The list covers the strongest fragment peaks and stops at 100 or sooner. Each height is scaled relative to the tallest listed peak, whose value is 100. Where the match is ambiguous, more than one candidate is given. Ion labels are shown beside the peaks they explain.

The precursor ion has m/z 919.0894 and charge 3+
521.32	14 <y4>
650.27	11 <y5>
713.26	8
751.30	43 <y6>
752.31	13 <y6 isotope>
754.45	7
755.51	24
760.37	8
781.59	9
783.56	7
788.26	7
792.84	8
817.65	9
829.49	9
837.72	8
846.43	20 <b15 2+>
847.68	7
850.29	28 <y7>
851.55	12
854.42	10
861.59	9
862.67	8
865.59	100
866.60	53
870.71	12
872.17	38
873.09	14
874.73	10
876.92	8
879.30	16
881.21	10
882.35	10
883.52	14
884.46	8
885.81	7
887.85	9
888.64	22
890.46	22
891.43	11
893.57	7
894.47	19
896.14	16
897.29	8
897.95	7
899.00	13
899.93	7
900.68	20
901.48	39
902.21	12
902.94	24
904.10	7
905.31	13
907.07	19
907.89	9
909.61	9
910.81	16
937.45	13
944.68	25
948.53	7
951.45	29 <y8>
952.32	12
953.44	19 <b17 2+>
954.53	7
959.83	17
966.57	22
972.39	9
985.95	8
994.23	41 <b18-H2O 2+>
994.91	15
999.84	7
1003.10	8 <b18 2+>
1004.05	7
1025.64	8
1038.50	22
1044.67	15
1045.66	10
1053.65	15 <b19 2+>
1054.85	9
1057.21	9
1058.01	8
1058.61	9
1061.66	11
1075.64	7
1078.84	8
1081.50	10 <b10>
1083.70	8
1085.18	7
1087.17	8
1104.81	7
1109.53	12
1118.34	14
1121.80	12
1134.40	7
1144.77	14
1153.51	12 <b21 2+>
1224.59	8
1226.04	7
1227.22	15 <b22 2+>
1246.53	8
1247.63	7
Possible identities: {"ESALTEAHIENYM[Oxidation]EGLTVTEAM[Oxidation]QR": "very likely"}
Chemical formula: C114H183N31O44S2 | Mass error: -0.5 ppm | Share of listed intensity explained: 20% | Backbone bonds with an ion: 9 of 23 | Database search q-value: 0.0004 | Neutral mass: 2754.246 Da

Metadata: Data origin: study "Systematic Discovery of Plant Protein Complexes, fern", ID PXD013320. Sample organism: Ceratopteris richardii. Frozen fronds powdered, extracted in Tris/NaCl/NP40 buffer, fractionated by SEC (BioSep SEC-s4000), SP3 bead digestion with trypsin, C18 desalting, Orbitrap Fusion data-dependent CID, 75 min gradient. Conditions of this sample: run type: fraction series; material: frond extract; extract: native extract, size exclusion chromatography. Protease for the digest: trypsin. MS instrument: Orbitrap Fusion. Fragments were measured at unit resolution, so match them within 0.5 m/z.